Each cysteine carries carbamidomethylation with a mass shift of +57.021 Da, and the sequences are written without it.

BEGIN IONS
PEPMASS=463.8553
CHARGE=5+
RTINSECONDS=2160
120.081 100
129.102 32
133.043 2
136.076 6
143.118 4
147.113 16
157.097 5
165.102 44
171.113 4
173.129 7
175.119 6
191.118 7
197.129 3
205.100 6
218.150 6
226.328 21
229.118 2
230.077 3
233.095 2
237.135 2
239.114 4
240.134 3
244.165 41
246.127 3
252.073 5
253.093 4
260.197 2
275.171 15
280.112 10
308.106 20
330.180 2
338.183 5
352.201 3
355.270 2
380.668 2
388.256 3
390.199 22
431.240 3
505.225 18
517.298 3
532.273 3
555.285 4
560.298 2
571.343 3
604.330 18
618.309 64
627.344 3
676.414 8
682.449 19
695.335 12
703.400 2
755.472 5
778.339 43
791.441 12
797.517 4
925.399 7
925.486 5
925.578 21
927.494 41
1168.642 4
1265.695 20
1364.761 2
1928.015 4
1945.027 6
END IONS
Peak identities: y1 147.113, y5 627.344, y9+++ 352.201, y11 1168.642, y12 1265.695, y13 1364.761, y18 1945.027, b2 171.113, y1-H2O 129.102, b3-H2O 240.134, a2 143.118
Peptide matches: {"IGSLDNITHVPGGGNKKIETHK": "90%"}
Modified residues: none
Mass error: +0.3 ppm
Cleavages seen: 8 of 21
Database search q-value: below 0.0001
Neutral mass: 2314.240 Da
Probably co-isolated: KLIVLDPK, 2+, precursor 463.31. Ions: y2 244.165, b3 355.270, y5 571.343, b6 682.449, y7 797.517

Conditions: Sample origin: Rattus norvegicus. Visual cortex homogenized in 8 M urea, reduced, alkylated, trypsin digested, C18 cleanup; nanoLC on PepMap Neo C18 with Orbitrap Exploris 480, positive mode, DDA (90 min gradient) and DIA (60 min, variable 8 m/z windows). Recorded for this sample: strain: Brown Norway; material: visual cortex; treatment: orchiectomy. The digesting enzyme was trypsin. MS instrument: Orbitrap Exploris 480.